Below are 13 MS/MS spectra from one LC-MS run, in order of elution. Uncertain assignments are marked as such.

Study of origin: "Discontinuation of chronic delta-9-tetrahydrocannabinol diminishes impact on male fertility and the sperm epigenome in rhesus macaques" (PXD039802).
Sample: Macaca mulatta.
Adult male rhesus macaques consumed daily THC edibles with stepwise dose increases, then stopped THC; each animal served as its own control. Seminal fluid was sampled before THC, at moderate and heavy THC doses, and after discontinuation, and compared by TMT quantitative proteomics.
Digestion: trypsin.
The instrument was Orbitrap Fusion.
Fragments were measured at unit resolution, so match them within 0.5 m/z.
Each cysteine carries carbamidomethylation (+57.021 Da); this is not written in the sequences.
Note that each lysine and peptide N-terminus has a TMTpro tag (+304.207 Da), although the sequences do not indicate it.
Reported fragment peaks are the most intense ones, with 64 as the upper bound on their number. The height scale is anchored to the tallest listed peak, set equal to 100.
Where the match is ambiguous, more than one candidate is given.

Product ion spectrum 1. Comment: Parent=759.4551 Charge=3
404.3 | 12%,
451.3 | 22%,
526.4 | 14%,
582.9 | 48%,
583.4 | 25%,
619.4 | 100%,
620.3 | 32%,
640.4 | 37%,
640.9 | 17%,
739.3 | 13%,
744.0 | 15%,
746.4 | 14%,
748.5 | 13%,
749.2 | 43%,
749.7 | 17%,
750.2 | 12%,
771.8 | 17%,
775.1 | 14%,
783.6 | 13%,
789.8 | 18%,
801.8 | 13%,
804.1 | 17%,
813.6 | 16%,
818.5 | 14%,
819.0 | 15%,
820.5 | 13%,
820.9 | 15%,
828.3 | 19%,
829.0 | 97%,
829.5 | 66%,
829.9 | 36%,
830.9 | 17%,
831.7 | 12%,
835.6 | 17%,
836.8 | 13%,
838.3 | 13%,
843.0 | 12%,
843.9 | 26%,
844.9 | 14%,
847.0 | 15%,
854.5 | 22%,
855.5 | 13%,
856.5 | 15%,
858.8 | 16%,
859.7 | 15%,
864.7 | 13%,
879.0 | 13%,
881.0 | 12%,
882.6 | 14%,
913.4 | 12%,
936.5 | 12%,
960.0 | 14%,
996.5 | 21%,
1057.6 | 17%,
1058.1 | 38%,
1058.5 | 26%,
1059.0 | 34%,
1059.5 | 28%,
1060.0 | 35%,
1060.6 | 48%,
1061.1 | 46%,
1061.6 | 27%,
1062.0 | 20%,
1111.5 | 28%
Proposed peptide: VYSLNDDLKPAK picked at isotope +1, 99%
From protein: Complement C5 (C5, F7GHV1)
Protein's organism: Macaca mulatta
Annotation: b1 (404.3), y1 (451.3), y5 2+ (582.9), y3 (619.4), y3 isotope (620.3), y6 2+ (640.4), b9 2+ (829.0), y11 2+ (936.5), b6 (996.5), b7 (1111.5)

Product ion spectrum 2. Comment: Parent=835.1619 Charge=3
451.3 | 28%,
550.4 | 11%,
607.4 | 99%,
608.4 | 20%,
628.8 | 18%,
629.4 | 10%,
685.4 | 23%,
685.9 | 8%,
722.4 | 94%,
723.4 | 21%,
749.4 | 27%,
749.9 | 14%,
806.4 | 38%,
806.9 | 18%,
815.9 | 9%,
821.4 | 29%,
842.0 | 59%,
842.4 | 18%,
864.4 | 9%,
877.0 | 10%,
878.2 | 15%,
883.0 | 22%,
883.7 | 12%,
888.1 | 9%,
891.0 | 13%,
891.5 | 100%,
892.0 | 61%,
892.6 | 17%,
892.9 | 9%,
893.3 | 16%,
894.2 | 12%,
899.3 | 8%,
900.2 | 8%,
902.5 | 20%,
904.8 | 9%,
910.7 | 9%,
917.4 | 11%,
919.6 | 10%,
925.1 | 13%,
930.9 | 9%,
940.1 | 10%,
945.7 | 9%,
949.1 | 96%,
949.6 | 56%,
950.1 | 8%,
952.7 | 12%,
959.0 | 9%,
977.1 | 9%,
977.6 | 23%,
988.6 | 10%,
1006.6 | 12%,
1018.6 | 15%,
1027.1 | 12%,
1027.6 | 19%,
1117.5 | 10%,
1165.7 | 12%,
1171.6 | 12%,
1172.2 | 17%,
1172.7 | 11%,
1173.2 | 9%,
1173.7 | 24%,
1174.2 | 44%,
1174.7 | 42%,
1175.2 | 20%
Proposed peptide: YLNKEIQNAVN[Deamidated]GVK, 99%
From protein: Clusterin (CLU, A0A5F7ZJ02)
Protein's organism: Macaca mulatta
Annotation: y1 (451.3), y2 (550.4), y3 (607.4), y3 isotope (608.4), b5 2+ (628.8), y4 (722.4), y4 isotope (723.4), b7 2+ (749.4), b8 2+ (806.4), y5 (821.4), b9 2+ (842.0), b10 2+ (891.5), b11 2+ (949.1), b12 2+ (977.6), y7 (1006.6), b13 2+ (1027.1)

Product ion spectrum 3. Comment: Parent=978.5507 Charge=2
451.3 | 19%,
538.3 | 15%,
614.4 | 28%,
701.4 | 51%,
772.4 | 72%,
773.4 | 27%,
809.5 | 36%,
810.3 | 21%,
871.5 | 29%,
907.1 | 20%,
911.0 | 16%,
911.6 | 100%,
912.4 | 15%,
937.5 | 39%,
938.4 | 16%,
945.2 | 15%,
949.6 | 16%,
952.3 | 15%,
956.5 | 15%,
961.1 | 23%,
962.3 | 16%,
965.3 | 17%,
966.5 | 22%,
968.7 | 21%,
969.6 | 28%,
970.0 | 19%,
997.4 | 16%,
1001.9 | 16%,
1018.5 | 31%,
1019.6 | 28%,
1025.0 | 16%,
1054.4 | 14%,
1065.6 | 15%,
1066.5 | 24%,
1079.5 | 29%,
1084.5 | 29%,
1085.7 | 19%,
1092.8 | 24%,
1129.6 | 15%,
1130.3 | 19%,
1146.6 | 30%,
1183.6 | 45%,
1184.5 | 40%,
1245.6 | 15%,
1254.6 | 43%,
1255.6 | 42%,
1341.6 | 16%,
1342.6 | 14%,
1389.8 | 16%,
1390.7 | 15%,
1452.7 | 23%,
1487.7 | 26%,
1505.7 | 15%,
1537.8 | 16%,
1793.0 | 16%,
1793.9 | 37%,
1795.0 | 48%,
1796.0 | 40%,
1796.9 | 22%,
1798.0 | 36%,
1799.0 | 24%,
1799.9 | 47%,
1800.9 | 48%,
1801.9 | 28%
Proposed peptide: NFGSVQFVASYK picked at isotope +1, 99%
From protein: Lactadherin isoform a (MFGE8, G7MYS0)
Protein's organism: Macaca mulatta
Annotation: y1 (451.3), a2 (538.3), y2 (614.4), y3 (701.4), y4 (772.4), y4 isotope (773.4), b5 (809.5), b5 isotope (810.3), y5 (871.5), b6 (937.5), b6 isotope (938.4), y6 (1018.5), b7-H2O (1066.5), b7 (1084.5), b7 isotope (1085.7), y7-NH3 (1129.6), y7 (1146.6), b8 (1183.6), b8 isotope (1184.5), y8 (1245.6), b9 (1254.6), b9 isotope (1255.6), b10 (1341.6), b10 isotope (1342.6), y10 (1389.8), y10 isotope (1390.7), b11-NH3 (1487.7)

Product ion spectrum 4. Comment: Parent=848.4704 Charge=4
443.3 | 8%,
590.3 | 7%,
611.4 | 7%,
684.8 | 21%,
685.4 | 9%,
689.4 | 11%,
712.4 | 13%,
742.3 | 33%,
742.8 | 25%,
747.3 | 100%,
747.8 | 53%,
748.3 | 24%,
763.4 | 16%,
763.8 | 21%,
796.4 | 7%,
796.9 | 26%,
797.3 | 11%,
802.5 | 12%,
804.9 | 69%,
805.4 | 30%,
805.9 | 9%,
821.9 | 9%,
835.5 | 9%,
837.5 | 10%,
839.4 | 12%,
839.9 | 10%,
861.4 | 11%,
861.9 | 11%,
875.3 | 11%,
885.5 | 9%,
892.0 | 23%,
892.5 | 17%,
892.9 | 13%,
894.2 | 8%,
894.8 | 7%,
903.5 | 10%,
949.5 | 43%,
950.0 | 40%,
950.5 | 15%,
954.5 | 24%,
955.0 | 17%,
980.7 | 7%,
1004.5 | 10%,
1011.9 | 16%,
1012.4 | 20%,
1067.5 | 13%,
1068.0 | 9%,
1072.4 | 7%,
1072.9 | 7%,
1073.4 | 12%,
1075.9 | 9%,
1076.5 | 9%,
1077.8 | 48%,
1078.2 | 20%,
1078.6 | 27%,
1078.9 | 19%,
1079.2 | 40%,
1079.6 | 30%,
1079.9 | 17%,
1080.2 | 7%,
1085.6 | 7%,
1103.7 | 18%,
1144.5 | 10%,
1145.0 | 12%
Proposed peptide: VVSVLTVTHQDWLN[Deamidated]GKEYTCK, 98%
Annotation: b3 (590.3), y2 (611.4), b10 2+ (684.8), b4 (689.4), y3 (712.4), b11 2+ (742.3), y7 2+ (747.3), b5 (802.5), y8 2+ (804.9), b12 2+ (835.5), y4 (875.3), b13 2+ (892.0), b6 (903.5), b14 2+ (949.5), y10 2+ (954.5), y5 (1004.5), y11 2+ (1011.9), b8-H2O (1085.6), b8 (1103.7), y13 2+ (1144.5)

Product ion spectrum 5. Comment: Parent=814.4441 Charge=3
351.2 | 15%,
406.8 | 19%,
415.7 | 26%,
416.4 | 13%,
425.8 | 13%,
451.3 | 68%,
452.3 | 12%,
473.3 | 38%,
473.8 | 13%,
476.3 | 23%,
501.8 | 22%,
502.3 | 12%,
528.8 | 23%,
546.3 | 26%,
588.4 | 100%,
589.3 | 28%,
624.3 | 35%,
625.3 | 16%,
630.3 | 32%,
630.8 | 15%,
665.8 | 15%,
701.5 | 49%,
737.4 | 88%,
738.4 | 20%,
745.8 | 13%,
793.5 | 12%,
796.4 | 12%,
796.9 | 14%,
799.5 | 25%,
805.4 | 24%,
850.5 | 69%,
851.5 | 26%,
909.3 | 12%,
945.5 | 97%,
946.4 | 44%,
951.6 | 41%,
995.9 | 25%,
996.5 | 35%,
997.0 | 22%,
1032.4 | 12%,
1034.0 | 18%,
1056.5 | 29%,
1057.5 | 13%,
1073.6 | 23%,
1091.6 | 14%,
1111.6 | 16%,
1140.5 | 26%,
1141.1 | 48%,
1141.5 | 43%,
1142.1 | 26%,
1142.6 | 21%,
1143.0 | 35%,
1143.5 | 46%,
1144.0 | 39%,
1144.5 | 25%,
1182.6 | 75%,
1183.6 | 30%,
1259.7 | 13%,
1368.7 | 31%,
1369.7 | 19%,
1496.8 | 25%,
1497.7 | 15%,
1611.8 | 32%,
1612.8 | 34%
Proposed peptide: GYVLITCAWQN[Deamidated]EIHK, 95%
Annotation: y3 2+ (351.2), y4 2+ (415.7), b5 2+ (425.8), y1 (451.3), y1 isotope (452.3), y5 2+ (473.3), b6 2+ (476.3), y2 (588.4), y2 isotope (589.3), b3 (624.3), b3 isotope (625.3), y7 2+ (630.3), y8 2+ (665.8), y3 (701.5), b4 (737.4), b4 isotope (738.4), y9 2+ (745.8), y10 2+ (796.9), b5 (850.5), b5 isotope (851.5), y12 2+ (909.3), y5 (945.5), y5 isotope (946.4), b6 (951.6), b14 2+ (996.5), y6-NH3 (1056.5), y6-NH3 isotope (1057.5), y6 (1073.6), b7 (1111.6), b8 (1182.6), b8 isotope (1183.6), y7 (1259.7), b9 (1368.7), b9 isotope (1369.7), b10 (1496.8), b10 isotope (1497.7), b11 (1611.8), b11 isotope (1612.8)

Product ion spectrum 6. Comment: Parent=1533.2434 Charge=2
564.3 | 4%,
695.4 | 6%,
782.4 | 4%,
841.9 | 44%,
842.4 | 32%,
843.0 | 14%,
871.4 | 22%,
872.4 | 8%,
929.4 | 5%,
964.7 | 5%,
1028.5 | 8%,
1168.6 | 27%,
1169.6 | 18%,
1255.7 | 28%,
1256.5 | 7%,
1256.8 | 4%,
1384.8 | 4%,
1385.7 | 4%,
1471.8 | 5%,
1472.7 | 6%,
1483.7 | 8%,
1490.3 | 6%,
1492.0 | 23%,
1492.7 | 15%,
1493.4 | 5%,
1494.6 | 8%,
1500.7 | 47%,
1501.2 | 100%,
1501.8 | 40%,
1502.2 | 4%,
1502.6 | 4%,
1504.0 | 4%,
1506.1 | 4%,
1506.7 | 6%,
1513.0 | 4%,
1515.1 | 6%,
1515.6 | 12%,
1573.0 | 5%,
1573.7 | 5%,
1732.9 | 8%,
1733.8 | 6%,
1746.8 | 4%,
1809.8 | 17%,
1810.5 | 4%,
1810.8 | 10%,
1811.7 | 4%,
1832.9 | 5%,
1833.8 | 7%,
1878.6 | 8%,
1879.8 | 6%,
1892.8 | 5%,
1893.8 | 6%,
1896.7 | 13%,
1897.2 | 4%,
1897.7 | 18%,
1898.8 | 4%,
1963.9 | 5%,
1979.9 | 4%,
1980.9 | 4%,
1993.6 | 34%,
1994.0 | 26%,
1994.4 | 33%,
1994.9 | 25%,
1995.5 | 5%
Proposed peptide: NYLSM[Oxidation]VGSCCTSESPTVCFLK picked at isotope +1, 99%
From protein: Vitamin D-binding protein (GC, F6WR51)
Protein's organism: Macaca mulatta
Annotation: b3 (695.4), b4 (782.4), y4 (871.4), y4 isotope (872.4), b5 (929.4), b6 (1028.5), y7 (1168.6), y7 isotope (1169.6), y8 (1255.7), y9 (1384.8), y10 (1471.8), b10 (1492.7), y12 (1732.9), y12 isotope (1733.8), b13 (1809.8), b14-NH3 (1879.8), y13 (1892.8), y13 isotope (1893.8), b14 (1896.7), y14 (1979.9), y14 isotope (1980.9), b15 (1994.0)

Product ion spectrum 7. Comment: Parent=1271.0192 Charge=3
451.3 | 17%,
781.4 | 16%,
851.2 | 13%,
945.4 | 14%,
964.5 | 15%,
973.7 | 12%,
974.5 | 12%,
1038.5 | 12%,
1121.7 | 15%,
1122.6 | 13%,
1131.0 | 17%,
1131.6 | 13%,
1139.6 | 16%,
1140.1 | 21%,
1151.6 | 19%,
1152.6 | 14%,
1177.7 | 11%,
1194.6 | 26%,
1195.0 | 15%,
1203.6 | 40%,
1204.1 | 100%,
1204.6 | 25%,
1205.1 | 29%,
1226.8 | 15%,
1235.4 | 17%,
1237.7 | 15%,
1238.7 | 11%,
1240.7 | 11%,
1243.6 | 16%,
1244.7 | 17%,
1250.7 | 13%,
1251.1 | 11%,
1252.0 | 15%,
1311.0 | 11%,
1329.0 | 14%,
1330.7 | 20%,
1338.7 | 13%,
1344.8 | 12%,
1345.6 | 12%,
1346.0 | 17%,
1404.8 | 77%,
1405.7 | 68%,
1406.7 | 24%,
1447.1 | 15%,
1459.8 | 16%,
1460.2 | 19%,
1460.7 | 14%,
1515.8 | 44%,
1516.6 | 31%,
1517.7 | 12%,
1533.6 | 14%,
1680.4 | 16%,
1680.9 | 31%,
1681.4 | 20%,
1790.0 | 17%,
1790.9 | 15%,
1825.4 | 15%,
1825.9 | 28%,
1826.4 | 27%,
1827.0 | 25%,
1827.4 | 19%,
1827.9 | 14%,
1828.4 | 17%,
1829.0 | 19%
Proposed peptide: FSLESLGISSLQTSEHGTVQ[Deamidated]PGETIQSQIK, 35% or FSLESLGISSLQ[Deamidated]TSEHGTVQPGETIQSQIK, 35% or FSLESLGISSLQTSEHGTVQPGETIQ[Deamidated]SQIK, 5%
Annotation, assuming the first: y1 (451.3), b4 (781.4), y15 2+ (964.5), b7 (1038.5), y7 (1121.7), y7 isotope (1122.6), b19 2+ (1140.1), b8 (1151.6), b8 isotope (1152.6), b20 2+ (1204.1), y20 2+ or b21-H2O 2+ (1243.6), y8 (1250.7), y22 2+ (1330.7), b23 2+ (1346.0), y10 (1404.8), y10 isotope (1405.7), y26 2+ (1515.8), y11 (1533.6), y29 2+ (1680.4)

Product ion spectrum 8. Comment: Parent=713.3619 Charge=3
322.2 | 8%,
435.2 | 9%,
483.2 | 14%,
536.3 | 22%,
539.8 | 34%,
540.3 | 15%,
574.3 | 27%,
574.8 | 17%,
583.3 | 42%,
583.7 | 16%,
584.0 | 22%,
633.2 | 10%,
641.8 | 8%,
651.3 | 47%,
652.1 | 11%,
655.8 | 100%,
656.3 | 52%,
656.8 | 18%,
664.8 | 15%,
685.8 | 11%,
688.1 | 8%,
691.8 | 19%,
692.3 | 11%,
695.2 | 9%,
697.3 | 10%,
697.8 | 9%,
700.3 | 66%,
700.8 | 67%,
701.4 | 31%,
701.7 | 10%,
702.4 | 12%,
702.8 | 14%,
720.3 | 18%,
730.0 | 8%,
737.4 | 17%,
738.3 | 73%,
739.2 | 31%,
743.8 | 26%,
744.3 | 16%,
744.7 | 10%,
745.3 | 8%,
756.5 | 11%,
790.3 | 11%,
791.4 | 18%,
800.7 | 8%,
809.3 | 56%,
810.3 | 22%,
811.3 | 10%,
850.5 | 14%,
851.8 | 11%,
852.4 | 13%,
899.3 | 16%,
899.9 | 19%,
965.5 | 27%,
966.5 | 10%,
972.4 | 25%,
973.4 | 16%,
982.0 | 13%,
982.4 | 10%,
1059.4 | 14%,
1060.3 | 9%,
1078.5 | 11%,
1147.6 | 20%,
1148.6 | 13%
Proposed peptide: LGMMIDLSYASDTLM[Oxidation]R picked at isotope +1, 99%
Annotation: y2 (322.2), y3 (435.2), y4 (536.3), b7 2+ (539.8), b8 2+ (583.3), y5-H2O (633.2), y5 (651.3), y5 isotope (652.1), b9-H2O 2+ (655.8), b9 2+ (664.8), b10 2+ (700.3), b4 (737.4), y6 (738.3), y6 isotope (739.2), b11 2+ (743.8), y7-H2O (791.4), y7 (809.3), y7 isotope (810.3), b5 (850.5), b6 (965.5), b6 isotope (966.5), y8 (972.4), y8 isotope (973.4), b15 2+ (982.0), y9 (1059.4), y9 isotope (1060.3), b7 (1078.5), b8-H2O (1147.6), b8-H2O isotope (1148.6)

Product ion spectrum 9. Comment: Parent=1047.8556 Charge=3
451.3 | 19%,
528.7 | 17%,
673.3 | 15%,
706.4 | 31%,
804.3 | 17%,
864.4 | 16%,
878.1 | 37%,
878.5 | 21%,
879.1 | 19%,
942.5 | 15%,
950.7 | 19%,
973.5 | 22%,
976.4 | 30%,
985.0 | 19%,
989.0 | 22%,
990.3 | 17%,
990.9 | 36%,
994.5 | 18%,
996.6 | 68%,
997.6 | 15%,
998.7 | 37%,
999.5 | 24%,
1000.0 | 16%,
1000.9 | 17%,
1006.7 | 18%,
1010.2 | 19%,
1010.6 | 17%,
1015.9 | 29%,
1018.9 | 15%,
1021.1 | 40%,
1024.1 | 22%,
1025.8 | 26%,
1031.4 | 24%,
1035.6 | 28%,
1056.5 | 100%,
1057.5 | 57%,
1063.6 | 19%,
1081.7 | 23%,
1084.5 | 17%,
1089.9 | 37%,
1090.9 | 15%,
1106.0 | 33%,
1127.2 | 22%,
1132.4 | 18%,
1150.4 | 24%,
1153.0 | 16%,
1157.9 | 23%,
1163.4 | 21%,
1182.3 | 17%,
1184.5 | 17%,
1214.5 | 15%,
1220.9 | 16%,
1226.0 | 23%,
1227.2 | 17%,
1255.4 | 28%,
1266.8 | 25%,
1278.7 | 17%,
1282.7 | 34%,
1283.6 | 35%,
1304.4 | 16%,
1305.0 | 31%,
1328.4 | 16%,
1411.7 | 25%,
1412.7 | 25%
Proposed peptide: GFYPSDIVVEWESSGQPEN[Deamidated]TYK, 65%
Annotation: y1 (451.3), y6 2+ (528.7), b10 2+ (706.4), b12 2+ (864.4), y6 (1056.5), y6 isotope (1057.5), b7 (1084.5), y7 (1184.5), b9 (1282.7), b10 (1411.7), b10 isotope (1412.7)

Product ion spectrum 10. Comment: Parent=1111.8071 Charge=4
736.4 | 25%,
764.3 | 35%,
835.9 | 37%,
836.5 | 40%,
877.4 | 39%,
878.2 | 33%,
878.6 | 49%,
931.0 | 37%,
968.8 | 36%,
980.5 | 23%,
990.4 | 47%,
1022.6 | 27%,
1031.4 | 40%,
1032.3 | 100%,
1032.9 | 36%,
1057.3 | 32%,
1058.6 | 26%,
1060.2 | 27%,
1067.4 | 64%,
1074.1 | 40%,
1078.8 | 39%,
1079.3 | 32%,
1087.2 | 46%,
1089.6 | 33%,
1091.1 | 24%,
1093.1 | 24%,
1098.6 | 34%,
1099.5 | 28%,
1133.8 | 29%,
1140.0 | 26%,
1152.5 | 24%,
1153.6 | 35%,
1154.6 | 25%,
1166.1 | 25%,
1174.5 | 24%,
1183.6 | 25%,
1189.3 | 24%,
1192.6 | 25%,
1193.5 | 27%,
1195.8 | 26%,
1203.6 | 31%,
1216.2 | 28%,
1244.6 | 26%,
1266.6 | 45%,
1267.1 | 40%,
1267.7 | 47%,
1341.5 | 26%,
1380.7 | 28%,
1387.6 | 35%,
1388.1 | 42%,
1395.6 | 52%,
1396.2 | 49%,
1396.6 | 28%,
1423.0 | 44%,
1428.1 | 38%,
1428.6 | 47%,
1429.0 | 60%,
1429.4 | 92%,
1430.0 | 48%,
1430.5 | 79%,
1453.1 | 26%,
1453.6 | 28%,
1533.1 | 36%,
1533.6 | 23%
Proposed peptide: SEENILYLLCN[Deamidated]PWCKEDTVFMPDEDERK, 75%
Annotation: y3 (736.4), b4 (764.3), b5 (877.4), y17 3+ (931.0), y5 (980.5), b6 (990.4), y19 3+ (1022.6), y20 3+ (1060.2), y22 3+ (1152.5), b7 (1153.6), b7 isotope (1154.6), y7-H2O or y14 2+ (1174.5), y7 (1192.6), b8 (1266.6), b17 2+ (1388.1), y17 2+ (1395.6), y18 2+ (1453.1), y19 2+ (1533.1)

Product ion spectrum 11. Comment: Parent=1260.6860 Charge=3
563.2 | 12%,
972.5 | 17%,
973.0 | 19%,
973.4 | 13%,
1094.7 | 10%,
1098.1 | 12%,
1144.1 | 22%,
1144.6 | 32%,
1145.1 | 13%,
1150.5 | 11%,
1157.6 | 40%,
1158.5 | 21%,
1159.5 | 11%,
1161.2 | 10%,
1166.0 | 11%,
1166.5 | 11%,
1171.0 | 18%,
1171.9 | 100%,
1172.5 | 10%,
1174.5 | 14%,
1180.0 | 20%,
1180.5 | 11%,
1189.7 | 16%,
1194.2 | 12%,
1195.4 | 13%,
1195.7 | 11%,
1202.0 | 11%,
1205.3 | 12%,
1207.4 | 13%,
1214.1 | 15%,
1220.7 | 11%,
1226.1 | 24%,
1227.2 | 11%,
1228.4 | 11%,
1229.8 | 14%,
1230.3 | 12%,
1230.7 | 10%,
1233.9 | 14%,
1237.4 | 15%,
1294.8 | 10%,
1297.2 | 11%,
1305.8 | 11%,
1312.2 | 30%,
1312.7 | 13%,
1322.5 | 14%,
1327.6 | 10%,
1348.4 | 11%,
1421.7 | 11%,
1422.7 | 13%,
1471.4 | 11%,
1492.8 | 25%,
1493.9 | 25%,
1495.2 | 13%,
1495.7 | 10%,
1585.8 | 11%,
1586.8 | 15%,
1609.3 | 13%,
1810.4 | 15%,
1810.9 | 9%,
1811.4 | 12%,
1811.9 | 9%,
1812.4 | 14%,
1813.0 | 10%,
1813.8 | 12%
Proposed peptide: AYYHLLEQ[Deamidated]VAPKGDEEGIPAVVIDMSGLR, 50% or AYYHLLEQVAPKGDEEGIPAVVIDMSGLR picked at isotope +1, 40%
Annotation, assuming the first: y5 (563.2), y9-NH3 (972.5), b14 2+ (1098.1), y19 2+ (1144.6), y11 (1157.6), y11 isotope (1158.5), y20 2+ (1180.0), b18 2+ (1312.2), y13 (1327.6), b9 (1422.7), y25 2+ (1471.4), b22 2+ (1495.2), y15 (1585.8), b24 2+ (1609.3)

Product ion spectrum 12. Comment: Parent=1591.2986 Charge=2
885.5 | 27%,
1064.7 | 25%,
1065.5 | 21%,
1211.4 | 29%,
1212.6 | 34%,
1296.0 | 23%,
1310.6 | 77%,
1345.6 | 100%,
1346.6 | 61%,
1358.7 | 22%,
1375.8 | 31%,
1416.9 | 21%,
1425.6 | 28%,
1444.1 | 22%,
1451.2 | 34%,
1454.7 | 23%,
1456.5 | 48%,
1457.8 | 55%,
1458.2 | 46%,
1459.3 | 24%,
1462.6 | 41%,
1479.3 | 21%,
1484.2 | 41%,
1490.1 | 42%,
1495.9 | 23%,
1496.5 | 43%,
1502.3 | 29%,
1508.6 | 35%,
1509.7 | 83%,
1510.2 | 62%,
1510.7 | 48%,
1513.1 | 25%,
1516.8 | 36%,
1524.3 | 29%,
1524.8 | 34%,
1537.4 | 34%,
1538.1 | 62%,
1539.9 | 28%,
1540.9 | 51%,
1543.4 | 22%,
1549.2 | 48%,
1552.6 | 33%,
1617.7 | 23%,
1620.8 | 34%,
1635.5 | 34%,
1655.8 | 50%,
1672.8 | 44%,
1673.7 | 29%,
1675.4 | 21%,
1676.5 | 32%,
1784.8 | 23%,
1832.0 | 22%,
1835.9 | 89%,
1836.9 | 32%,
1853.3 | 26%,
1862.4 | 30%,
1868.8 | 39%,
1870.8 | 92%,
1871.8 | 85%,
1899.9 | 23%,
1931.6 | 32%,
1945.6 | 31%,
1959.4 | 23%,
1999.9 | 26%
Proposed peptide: EIMASEVFVSFQYPEFSVELPNTGR picked at isotope +1, 55% or EIMASEVFVSFQYPEFSVELPN[Deamidated]TGR, 25%
Annotation, assuming the first: y8 (885.5), b7 (1064.7), b7 isotope (1065.5), b8 (1211.4), b9 (1310.6), y12 (1345.6), y12 isotope (1346.6), y13 (1508.6), b12 (1672.8), b12 isotope (1673.7), b13 (1835.9), b13 isotope (1836.9), y16 (1870.8), y16 isotope (1871.8)

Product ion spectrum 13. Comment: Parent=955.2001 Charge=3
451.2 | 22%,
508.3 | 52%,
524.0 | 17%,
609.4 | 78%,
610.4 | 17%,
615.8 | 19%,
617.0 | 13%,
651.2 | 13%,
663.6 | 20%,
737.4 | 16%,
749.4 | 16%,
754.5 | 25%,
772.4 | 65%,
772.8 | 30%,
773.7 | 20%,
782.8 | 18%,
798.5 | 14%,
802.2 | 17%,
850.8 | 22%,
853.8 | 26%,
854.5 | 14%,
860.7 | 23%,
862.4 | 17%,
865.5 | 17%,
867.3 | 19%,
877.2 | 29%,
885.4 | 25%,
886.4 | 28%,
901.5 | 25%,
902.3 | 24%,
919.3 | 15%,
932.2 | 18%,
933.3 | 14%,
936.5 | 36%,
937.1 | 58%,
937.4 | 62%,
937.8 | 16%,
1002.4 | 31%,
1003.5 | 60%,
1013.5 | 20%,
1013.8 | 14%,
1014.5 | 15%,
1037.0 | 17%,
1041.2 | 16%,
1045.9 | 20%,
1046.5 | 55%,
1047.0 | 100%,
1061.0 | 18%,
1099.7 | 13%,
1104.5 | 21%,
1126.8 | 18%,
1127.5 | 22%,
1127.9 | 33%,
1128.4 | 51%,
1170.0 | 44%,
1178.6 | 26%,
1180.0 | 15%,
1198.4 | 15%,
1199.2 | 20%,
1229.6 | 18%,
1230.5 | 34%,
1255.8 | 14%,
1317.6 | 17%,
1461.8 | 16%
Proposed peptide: TAALQN[Deamidated]VNISGSFELQLYTGK, 45% or TAALQ[Deamidated]NVNISGSFELQLYTGK, 25% or TAALQNVN[Deamidated]ISGSFELQLYTGK, 20%
Annotation, assuming the first: y1 (451.2), y2 (508.3), y3 (609.4), y3 isotope (610.4), y4-H2O (754.5), y4 (772.4), y5 (885.4), b6-H2O (886.4), b7 (1003.5), y6 (1013.5), b17 2+ (1047.0), y7 (1126.8), b18 2+ (1128.4), b19 2+ (1178.6), y20 2+ (1229.6), b9 (1230.5), y8 (1255.8), b10 (1317.6), b12 (1461.8)